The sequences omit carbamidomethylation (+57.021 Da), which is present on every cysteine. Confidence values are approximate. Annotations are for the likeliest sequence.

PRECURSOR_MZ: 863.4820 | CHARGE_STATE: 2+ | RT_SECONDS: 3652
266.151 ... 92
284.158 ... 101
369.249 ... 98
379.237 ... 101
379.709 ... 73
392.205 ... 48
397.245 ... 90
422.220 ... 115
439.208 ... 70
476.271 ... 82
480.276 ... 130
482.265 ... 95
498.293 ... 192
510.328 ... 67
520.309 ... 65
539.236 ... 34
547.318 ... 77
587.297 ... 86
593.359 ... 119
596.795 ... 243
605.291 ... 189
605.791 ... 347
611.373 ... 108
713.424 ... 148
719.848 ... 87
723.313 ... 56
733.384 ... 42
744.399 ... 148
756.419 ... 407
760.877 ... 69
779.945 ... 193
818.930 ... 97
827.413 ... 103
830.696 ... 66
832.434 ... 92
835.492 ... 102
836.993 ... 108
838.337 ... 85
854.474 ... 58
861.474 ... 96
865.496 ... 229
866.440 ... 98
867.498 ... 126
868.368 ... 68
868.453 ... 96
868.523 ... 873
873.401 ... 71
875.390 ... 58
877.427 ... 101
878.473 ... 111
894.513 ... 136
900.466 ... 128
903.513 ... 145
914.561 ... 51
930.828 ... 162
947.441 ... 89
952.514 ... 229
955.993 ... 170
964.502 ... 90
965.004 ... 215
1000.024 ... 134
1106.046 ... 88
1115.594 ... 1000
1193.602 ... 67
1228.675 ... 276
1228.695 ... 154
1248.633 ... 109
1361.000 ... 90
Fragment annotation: 476.271 = y4, 903.513 = y9, 1115.594 = y11, 1228.675 = y12, 756.419 = y15(2+), 498.293 = b5, 611.373 = b6, 713.424 = y7-H2O, 480.276 = b5-H2O, 593.359 = b6-H2O, 854.474 = prec-H2O(2+), 266.151 = PSV-H2O internal, 284.158 = PSV internal, 397.245 = PSVL internal
Likeliest peptide: LTPSVLPDATAIAESLK, probability 0.90
Modified residues: none | Calculated monoisotopic mass: 1724.9560 Da | Mass error: -3.8 ppm | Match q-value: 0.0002

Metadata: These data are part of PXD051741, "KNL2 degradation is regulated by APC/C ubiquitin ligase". Organism(s): Arabidopsis thaliana. Recorded for this sample: extract: IgG bead affinity purification, in-gel tryptic digest. The protein sample was treated with trypsin for digestion. Acquisition instrument: maXis.